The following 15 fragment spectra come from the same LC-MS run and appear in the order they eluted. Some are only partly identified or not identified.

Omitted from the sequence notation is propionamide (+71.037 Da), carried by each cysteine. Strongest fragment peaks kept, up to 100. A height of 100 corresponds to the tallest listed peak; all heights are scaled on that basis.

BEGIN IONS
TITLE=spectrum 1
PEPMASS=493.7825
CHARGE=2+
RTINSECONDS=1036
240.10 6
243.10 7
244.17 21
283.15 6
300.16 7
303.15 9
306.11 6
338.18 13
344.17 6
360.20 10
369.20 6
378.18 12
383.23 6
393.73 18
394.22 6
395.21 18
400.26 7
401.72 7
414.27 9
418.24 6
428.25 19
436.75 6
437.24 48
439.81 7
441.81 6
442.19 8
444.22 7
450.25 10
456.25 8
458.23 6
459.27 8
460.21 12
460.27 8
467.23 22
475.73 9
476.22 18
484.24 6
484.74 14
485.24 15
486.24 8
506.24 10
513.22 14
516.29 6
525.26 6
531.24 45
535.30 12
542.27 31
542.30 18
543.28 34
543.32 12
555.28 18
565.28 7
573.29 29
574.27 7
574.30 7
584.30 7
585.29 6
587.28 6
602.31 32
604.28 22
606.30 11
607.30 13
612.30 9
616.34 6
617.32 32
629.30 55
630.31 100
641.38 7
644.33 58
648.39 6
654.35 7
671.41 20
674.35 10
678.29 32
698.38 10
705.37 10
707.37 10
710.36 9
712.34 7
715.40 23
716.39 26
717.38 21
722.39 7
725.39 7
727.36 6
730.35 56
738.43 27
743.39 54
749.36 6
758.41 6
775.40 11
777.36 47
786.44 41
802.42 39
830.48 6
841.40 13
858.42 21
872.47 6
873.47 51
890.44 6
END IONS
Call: ISDKEAVPK, 99%
Fragment assignments: 644.33 b6, 743.39 b7, 873.47 y8, 437.24 y8^2, 786.44 y7, 573.29 b5, 715.40 a7, 244.17 y2, 671.41 y6, 428.25 KEAV internal, 555.28 b5-H2O, 460.21 SDKE internal, 543.32 y5, 414.27 y4, 725.39 b7-H2O, 300.16 EAV internal

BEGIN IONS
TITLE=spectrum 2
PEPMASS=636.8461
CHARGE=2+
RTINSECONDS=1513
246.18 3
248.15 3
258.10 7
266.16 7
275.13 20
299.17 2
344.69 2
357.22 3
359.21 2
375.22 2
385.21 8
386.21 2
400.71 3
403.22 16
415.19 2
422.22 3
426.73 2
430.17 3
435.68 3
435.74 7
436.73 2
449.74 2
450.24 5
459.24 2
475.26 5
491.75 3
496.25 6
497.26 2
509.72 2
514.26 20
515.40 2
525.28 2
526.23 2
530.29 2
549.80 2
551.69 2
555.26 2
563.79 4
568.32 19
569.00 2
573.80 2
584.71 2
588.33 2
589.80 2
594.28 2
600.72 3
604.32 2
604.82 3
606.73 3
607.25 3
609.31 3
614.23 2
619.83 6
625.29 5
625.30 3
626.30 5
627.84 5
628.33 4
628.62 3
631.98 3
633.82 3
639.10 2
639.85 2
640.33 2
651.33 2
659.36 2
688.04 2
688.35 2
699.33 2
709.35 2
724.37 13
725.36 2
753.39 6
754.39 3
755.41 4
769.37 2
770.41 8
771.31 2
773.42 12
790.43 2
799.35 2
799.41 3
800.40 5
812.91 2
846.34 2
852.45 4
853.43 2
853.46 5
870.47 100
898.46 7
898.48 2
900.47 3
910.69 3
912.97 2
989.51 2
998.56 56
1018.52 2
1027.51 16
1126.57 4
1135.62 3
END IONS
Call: HHKPGGGQVEVK, 99%
Fragment assignments: 870.47 y9, 998.56 y10, 275.13 b2, 514.26 b10^2, 568.32 y11^2, 1027.51 b10, 403.22 b3, 773.42 y8, 385.21 b3-H2O, 266.16 HK internal, 898.46 b9, 435.74 y9^2, 496.25 PGGGQV internal, 627.84 prec-H2O^2, 755.41 y8-H2O, 852.45 y9-H2O, 1126.57 b11, 628.33 prec-NH3^2, 563.79 b11^2, 246.18 y2, 799.41 b8, 1135.62 y11, 449.74 b9^2, 659.36 y6, 426.73 y9-H2O^2, 853.43 y9-NH3, 375.22 y3

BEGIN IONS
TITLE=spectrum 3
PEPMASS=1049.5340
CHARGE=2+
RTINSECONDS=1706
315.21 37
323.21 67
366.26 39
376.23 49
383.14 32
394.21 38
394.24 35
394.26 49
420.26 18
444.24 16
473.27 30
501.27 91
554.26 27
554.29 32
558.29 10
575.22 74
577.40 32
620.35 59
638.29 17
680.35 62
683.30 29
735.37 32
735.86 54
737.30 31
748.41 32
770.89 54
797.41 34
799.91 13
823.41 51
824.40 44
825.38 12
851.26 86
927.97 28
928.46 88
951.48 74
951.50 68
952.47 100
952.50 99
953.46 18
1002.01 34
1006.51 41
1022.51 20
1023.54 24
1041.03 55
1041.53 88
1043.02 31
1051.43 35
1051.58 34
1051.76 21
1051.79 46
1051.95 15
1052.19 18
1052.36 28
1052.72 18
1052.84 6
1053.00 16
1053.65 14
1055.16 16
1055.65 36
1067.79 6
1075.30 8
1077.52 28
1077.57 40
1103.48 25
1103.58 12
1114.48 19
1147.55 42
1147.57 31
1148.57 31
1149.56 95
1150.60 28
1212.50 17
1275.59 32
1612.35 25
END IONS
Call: PPKAPEQEQAAPGPAAGGEAPK, 99%
Fragment assignments: 952.47 y20^2, 501.27 y5, 1041.53 prec-NH3^2 iso1, 951.50 y11, 323.21 b3, 620.35 b6, 1041.03 prec-NH3^2, 770.89 b16^2, 376.23 b4-H2O, 394.21 PGPAA internal, 315.21 y3, 394.24 b4, 797.41 y9, 748.41 b7, 735.37 b15^2, 1147.57 b11, 1148.57 b11 iso1, 683.30 PEQEQA internal, 927.97 b20^2, 1022.51 y12, 558.29 y6

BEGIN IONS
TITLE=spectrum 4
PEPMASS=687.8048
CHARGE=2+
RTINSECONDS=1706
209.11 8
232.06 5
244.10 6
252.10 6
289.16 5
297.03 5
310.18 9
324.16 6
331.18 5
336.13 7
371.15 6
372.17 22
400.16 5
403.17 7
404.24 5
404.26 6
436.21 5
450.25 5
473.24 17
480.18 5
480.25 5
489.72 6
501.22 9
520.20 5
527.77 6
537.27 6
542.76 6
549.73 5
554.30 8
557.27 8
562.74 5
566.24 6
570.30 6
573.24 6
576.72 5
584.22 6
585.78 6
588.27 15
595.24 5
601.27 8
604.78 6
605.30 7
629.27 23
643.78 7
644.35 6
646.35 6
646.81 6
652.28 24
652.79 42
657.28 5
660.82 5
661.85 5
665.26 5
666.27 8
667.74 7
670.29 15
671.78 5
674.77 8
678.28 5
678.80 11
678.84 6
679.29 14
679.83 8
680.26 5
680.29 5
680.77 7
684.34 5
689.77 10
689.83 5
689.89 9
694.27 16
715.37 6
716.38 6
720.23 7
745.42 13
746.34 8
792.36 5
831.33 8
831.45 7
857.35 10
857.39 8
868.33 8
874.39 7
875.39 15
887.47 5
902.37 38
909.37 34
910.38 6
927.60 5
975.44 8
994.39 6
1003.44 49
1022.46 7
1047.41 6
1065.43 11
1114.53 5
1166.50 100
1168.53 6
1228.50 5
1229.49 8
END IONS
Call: AHYEQSADYYK, 99%
Fragment assignments: 1166.50 y9, 1003.44 y8, 902.37 b8, 652.28 y10^2, 629.27 b5, 372.17 b3, 473.24 y3, 588.27 y4, 679.29 prec-NH3^2, 678.80 prec-H2O^2, 1065.43 b9, 501.22 b4, 310.18 y2, 746.34 y6, 601.27 a5, 209.11 b2, 643.78 y10-NH3^2, 874.39 y7, 1047.41 b9-H2O, 1228.50 b10

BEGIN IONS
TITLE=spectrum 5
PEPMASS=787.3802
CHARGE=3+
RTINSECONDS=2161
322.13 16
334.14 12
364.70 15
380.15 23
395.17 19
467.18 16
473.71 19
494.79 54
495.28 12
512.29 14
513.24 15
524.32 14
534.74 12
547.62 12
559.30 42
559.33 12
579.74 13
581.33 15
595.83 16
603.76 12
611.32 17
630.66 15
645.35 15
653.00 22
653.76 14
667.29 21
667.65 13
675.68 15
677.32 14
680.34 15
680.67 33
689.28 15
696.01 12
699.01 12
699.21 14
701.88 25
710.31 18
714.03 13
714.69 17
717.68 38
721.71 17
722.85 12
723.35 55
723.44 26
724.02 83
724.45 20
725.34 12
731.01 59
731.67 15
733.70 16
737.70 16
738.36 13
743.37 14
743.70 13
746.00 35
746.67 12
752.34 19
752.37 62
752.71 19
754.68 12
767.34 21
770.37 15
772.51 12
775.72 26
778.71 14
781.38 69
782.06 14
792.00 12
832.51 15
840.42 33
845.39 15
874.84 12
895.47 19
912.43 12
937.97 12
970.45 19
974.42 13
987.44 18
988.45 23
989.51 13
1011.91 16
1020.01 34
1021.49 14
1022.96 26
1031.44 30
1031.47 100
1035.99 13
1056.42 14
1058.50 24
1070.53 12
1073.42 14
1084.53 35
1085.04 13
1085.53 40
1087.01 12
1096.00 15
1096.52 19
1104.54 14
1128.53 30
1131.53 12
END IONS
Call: VAKPDLVHQEAVDKEESYESS, 70%
Fragment assignments: 1031.47 y18^2, 781.38 prec-H2O^3, 494.79 b9^2, 559.30 b10^2, 1084.53 b19^2, 1020.01 b18^2, 723.44 b7, 1022.96 y18-NH3^2, 701.88 b13^2, 395.17 HQE internal, 467.18 y4-H2O, 322.13 y3, 1073.42 y9, 1056.42 y9-NH3, 974.42 y17-NH3^2, 1087.01 y19-NH3^2

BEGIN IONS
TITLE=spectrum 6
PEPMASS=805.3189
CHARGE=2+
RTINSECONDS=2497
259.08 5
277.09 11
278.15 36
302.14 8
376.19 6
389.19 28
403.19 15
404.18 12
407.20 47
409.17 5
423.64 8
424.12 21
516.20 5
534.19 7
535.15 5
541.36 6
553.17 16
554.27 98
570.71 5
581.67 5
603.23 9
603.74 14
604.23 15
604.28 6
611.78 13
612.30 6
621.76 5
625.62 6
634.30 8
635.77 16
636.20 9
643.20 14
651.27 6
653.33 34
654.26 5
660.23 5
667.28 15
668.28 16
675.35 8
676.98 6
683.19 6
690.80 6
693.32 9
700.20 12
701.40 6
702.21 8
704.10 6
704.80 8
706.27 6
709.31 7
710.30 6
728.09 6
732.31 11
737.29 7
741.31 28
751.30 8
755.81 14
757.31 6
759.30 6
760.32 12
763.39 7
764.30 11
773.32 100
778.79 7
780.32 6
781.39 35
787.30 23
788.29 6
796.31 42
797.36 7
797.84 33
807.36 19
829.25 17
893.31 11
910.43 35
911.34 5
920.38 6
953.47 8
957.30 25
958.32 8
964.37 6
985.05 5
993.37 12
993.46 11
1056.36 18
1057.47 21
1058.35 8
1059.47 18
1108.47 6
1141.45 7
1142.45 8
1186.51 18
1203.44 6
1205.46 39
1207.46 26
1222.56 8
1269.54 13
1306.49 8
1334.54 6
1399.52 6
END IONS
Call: MEM[Dioxidation]EM[Oxidation]EQVFEMK, 45% / M[Dioxidation]EMEM[Oxidation]EQVFEMK, 45%
Localization is not certain.
Fragment assignments, taking the likeliest candidate: 773.32 prec-CH4SO^2, 554.27 y4, 407.20 y3, 796.31 prec-H2O^2, 278.15 y2, 781.39 y6, 910.43 y7, 653.33 y5, 389.19 y3-H2O, 957.30 b7, 1057.47 y8, 424.12 b3, 1056.36 b8, 1186.51 y9, 829.25 b6, 553.17 b4, 700.20 b5, 893.31 b7-CH4SO, 636.20 b5-CH4SO, 534.19 EM[Oxidation]EQ internal, 763.39 y6-H2O, 376.19 VFE internal, 1203.44 b9, 1399.52 b11-CH4SO, 535.15 b4-H2O

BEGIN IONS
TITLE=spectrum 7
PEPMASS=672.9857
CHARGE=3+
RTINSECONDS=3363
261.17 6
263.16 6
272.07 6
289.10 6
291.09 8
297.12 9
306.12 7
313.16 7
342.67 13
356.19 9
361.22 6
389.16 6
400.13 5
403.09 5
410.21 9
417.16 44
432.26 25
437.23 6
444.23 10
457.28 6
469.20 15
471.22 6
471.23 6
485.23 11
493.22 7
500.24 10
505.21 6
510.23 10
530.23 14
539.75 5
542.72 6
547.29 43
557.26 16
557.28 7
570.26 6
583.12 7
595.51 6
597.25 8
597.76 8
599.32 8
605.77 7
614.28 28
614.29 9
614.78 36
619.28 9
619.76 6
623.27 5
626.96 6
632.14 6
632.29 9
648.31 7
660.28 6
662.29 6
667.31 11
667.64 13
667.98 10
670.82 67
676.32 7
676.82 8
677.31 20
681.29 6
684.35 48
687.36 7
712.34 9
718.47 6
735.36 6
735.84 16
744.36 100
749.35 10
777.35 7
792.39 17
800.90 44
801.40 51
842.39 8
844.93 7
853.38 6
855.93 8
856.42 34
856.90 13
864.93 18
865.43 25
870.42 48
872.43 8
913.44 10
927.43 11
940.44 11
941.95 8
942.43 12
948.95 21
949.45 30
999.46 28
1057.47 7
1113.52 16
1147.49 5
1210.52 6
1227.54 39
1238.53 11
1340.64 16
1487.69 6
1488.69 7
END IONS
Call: CNQIFINNEWHDAVSR, 99%
Fragment assignments: 744.36 y12^2, 670.82 y11^2, 801.40 y13^2 iso1, 870.42 y7, 684.35 y6, 417.16 b3, 800.90 y13^2, 547.29 y5, 1227.54 y10, 856.42 y14-NH3^2, 999.46 y8, 614.28 y10^2, 865.43 y14^2 iso1, 432.26 y4, 677.31 b5, 864.93 y14^2, 792.39 y13-NH3^2, 735.84 b11^2, 1340.64 y11, 557.26 y9^2, 1113.52 y9, 530.23 b4, 342.67 y6^2, 667.31 prec-NH3^3, 913.44 y15-NH3^2, 500.24 y8^2, 356.19 NQI internal, 855.93 y14-H2O^2, 605.77 y10-NH3^2, 1488.69 y12 iso1, 1210.52 y10-NH3, 361.22 y3, 289.10 b2, 389.16 a3, 660.28 b5-NH3, 853.38 y7-NH3, 1487.69 y12, 735.36 y12-H2O^2, 272.07 b2-NH3, 471.22 INNE internal, 400.13 b3-NH3

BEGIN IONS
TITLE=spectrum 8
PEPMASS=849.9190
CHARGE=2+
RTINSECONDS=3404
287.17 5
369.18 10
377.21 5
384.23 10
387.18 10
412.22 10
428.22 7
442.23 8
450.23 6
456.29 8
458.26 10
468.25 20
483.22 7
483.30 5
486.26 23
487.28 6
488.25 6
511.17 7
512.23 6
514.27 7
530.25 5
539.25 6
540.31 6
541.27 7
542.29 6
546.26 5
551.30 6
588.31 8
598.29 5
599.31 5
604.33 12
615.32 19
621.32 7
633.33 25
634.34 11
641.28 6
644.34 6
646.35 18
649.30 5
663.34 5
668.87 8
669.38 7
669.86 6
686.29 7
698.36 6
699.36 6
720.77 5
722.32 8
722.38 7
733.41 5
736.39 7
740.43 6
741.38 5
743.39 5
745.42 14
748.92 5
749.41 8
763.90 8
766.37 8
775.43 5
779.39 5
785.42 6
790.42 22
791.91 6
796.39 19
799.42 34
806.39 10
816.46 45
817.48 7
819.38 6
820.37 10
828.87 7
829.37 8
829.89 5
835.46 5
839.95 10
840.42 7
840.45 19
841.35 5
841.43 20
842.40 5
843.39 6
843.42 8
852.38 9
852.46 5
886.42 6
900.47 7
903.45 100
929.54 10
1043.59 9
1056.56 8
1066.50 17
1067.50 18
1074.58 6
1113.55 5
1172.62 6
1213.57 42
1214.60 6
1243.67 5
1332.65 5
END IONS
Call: PTSTVFYPSDGVATEK, 90%
Fragment assignments: 903.45 y9, 1213.57 y11, 633.33 b6, 486.26 b5, 468.25 b5-H2O, 796.39 b7, 615.32 b6-H2O, 1067.50 y10 iso1, 1066.50 y10, 604.33 y6, 369.18 b4-H2O, 806.39 y8, 387.18 b4, 458.26 a5, 886.42 y9-NH3, 598.29 y11-H2O^2, 377.21 y3

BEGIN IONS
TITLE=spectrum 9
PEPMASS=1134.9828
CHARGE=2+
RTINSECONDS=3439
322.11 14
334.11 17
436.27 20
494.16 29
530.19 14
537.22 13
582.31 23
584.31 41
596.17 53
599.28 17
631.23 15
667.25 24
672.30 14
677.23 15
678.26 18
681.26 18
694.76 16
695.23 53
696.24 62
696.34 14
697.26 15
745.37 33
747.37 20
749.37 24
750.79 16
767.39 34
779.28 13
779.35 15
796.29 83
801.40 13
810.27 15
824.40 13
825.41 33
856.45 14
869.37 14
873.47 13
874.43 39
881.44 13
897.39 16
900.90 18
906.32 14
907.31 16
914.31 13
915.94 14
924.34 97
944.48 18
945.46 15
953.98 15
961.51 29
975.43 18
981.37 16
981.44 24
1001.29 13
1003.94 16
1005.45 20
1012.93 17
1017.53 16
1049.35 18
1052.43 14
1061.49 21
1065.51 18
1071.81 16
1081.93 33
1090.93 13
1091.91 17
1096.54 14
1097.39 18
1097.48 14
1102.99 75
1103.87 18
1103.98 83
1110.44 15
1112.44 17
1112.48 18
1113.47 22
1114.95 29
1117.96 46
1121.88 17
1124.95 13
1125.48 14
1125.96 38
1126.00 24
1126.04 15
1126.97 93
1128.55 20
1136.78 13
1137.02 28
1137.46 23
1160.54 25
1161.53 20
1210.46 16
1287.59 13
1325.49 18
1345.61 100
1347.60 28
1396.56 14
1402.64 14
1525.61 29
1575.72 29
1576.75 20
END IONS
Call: DMGEM[Dioxidation]VTQGQTDAQYM[Oxidation]FLR, 65% / DM[Dioxidation]GEMVTQGQTDAQYM[Oxidation]FLR, 20%
Localization is not certain.
Fragment assignments, taking the likeliest candidate: 1345.61 y11, 924.34 b8, 796.29 b7, 1102.99 prec-CH4SO^2, 695.23 b6, 596.17 b5, 1125.96 prec-H2O^2, 745.37 y5, 1160.54 y9, 667.25 a6, 582.31 y4, 1325.49 b12, 944.48 y7, 981.37 b9, 1210.46 b11, 907.31 b8-NH3, 779.35 y13-NH3^2, 677.23 b6-H2O, 906.32 b8-H2O, 1396.56 b13, 1096.54 y9-CH4SO

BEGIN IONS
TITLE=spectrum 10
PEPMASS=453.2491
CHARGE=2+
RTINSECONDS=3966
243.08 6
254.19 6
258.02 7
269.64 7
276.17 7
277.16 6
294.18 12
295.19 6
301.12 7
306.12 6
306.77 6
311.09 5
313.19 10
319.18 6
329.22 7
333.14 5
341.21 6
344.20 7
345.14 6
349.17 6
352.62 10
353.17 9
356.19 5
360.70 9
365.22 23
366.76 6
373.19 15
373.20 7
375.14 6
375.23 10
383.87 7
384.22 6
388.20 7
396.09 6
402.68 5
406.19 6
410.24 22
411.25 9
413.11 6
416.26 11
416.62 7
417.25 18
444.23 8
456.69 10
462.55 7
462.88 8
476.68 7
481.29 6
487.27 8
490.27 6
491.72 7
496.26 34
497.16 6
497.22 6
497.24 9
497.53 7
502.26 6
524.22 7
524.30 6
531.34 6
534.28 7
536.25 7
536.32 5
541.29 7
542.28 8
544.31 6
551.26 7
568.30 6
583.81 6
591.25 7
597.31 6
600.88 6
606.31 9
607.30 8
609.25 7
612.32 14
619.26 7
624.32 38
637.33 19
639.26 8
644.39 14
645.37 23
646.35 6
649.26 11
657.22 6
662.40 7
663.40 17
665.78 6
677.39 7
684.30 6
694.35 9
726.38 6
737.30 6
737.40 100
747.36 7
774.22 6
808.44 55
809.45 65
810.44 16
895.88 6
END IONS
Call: PALQMAFK, 99%
Fragment assignments: 737.40 y6, 808.44 y7, 624.32 y5, 496.26 y4, 365.22 y3, 410.24 b4, 373.19 LQM internal, 612.32 b6, 294.18 y2, 313.19 ALQ internal, 541.29 b5, 276.17 y2-H2O, 277.16 y2-NH3, 254.19 a3

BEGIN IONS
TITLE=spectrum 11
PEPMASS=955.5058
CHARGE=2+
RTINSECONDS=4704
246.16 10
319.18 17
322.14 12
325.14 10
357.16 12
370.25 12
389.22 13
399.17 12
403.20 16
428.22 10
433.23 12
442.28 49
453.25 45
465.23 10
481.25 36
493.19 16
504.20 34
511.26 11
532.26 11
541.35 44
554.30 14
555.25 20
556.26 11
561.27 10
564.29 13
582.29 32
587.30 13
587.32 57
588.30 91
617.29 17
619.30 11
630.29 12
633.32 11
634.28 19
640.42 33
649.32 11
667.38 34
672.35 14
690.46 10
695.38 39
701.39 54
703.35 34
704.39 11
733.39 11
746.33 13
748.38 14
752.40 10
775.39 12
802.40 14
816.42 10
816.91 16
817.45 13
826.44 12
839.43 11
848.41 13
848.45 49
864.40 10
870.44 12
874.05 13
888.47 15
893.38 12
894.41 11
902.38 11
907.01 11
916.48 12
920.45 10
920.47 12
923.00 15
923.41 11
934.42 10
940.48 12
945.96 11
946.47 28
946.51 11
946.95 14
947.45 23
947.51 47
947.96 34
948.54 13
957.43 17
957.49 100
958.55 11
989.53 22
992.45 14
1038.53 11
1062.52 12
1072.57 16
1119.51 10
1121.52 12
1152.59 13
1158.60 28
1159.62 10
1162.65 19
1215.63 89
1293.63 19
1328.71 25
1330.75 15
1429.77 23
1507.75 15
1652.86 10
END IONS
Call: FIGYTLGSDTNTVVGLPR, 90%
Fragment assignments: 1215.63 y12, 442.28 y4, 453.25 a4, 541.35 y5, 695.38 b6, 481.25 b4, 667.38 a6, 640.42 y6, 582.29 b5, 1158.60 y11, 1328.71 y13, 1429.77 y14, 816.91 y16-NH3^2, 1507.75 b15-H2O, 554.30 a5, 564.29 b5-H2O, 946.51 prec-H2O^2, 839.43 b8, 752.40 b7, 816.42 y16-H2O^2

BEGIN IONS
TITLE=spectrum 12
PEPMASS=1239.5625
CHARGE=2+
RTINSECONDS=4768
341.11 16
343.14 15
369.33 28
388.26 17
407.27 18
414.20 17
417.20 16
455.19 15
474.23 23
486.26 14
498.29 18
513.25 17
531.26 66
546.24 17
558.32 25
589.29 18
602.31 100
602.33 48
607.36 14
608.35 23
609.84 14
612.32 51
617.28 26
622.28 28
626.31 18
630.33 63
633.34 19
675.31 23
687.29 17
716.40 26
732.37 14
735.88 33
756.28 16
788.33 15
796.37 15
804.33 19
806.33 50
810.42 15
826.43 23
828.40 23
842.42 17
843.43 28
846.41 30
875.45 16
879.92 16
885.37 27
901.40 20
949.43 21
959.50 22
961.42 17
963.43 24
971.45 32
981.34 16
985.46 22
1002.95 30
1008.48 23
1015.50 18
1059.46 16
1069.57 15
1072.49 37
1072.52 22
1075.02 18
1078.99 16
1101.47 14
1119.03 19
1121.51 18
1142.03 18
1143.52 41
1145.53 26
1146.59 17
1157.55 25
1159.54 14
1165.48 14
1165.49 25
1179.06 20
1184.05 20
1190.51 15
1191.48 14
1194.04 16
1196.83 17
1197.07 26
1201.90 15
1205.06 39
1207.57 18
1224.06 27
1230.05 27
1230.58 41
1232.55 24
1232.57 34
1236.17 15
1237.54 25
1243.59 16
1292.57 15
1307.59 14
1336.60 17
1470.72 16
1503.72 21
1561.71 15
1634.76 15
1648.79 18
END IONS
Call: no peptide assigned

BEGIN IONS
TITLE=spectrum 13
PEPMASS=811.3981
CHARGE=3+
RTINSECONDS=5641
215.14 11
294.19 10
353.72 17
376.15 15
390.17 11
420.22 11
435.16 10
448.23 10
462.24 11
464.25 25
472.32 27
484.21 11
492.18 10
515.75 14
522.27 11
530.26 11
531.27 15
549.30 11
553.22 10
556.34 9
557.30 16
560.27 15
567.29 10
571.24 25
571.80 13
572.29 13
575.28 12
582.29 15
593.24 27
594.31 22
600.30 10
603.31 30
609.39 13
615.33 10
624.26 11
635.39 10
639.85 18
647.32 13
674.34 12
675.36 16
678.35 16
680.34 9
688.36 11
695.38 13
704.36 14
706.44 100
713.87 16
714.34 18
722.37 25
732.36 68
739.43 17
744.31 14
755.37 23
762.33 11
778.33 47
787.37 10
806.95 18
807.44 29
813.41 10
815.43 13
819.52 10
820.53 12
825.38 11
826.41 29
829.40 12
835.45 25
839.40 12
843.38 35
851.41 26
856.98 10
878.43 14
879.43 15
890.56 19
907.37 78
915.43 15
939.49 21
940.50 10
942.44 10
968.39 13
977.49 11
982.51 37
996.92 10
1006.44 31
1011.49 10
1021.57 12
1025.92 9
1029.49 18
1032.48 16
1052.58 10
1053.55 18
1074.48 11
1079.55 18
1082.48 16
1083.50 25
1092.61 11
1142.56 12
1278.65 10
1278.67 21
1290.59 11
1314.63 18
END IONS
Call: PGLTSFEPEALGNLVEGM[Oxidation]DFHR, 85%
Fragment assignments: 907.37 y7, 732.36 b7, 778.33 y6, 843.38 y7-CH4SO, 1006.44 y8, 603.31 b6, 714.34 b7-H2O, 1029.49 b10, 1032.48 y18^2, 560.27 y9^2, 915.43 y16^2, 582.29 PEALGN internal, 704.36 a7, 1142.56 b11, 829.40 b8, 1074.48 y19-NH3^2, 1290.59 y11, 1011.49 b10-H2O, 942.44 y8-CH4SO

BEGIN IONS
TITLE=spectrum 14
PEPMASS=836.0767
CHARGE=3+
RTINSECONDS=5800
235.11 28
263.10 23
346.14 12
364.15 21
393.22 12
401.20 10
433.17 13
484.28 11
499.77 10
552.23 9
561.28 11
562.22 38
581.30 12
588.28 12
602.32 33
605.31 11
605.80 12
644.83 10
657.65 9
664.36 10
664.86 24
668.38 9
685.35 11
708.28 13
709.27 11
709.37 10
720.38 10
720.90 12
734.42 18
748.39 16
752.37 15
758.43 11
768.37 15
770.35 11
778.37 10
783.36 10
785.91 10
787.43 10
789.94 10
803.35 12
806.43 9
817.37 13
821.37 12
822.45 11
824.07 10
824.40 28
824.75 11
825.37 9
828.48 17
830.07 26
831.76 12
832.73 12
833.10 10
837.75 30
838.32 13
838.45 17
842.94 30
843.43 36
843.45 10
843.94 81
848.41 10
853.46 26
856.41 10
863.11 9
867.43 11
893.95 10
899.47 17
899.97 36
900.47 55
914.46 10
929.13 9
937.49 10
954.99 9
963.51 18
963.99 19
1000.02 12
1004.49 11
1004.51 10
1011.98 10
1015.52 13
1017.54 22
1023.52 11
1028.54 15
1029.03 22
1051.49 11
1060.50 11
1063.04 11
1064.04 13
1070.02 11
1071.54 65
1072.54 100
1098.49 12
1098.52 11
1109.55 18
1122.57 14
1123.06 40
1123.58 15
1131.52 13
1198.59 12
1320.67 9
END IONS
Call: DFTSEQIDEILQN[Deamidated]HTEIVFAR, 75% / DFTSEQIDEILQ[Deamidated]NHTEIVFAR, 20%
Localization is not certain.
Fragment assignments, taking the likeliest candidate: 900.47 y15^2 iso1, 562.22 b5-H2O, 899.97 y15^2, 843.43 y14^2, 235.11 a2, 830.07 prec-H2O^3, 664.86 y11^2, 263.10 b2, 364.15 b3, 963.99 y16^2, 734.42 y6, 1028.54 y17^2, 1122.57 y19^2, 708.28 b6, 433.17 b4-H2O, 346.14 b3-H2O, 393.22 y3, 1198.59 y10-NH3, 821.37 b7, 803.35 b7-H2O, 1063.04 y18-H2O^2, 785.91 y13^2, 954.99 y16-H2O^2

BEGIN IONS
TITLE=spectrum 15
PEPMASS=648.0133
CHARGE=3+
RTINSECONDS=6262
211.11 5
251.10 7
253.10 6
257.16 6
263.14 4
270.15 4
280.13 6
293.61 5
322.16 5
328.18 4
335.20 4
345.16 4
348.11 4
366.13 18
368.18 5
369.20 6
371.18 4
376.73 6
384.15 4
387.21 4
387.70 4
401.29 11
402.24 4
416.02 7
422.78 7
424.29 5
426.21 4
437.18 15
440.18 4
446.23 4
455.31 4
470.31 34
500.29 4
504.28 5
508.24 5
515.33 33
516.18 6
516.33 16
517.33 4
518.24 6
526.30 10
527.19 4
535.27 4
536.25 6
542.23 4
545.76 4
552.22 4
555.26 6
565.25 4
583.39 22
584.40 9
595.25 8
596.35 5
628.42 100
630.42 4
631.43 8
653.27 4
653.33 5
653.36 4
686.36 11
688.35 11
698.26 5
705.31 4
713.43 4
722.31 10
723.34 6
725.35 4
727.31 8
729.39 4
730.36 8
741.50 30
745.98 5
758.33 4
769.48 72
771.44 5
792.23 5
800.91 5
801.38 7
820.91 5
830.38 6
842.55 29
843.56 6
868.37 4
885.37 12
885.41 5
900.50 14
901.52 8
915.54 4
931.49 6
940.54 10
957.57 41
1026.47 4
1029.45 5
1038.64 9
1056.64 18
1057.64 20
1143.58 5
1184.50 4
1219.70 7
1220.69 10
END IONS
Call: WTVLDAIDQMWLPVVR, 99%
Fragment assignments: 769.48 y6, 470.31 y4, 583.39 y5, 900.50 y7, 686.36 b6, 257.16 y2-NH3, 376.73 y6-NH3^2, 1143.58 y9, 500.29 b4, 387.21 b3

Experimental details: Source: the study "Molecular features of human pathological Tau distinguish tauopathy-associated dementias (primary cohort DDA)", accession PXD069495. The sample was taken from Homo sapiens. Experimental condition: material: cerebral cortex; clinical group: chronic traumatic encephalopathy; extract: sarkosyl-insoluble fraction. Proteolytic enzyme: trypsin. MS/MS acquired on timsTOF Pro.